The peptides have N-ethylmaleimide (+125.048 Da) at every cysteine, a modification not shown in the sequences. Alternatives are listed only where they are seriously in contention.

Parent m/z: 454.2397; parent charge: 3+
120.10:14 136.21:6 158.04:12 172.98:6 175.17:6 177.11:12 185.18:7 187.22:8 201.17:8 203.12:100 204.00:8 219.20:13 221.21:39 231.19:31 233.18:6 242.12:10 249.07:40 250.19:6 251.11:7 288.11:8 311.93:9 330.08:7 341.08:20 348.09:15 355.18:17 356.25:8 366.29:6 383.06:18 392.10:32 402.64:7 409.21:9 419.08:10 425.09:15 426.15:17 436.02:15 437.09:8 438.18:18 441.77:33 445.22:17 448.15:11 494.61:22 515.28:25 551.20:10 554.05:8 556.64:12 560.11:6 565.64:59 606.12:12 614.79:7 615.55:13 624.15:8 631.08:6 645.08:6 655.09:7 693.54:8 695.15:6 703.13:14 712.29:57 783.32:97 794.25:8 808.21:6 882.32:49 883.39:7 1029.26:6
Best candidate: MVTFVAGTEHIR - secure
Chemical formula: C60H97N17O17S
Precursor error: +0.3 ppm
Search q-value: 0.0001
Peak assignments: a2 (203.12) | y7 (783.32) | y10 2+ (565.64) | y6 (712.29) | y8 (882.32) | y8 2+ (441.77) | y7 2+ (392.10) | b2 (231.19) | y9 2+ (515.28) | y3 (425.09) | imm. F (120.10) | y11 2+ (615.55) | y1-NH3 (158.04) | prec-H2O 3+ (448.15) | y4 (554.05) | y2 (288.11) | y8 13C (883.39) | y5 (655.09) | y1 (175.17) | b5-H2O (560.11)

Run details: Enzyme: trypsin. The instrument was Orbitrap Fusion Lumos, and the fragmentation method was HCD. MS2 resolution: low (0.5 m/z tolerance).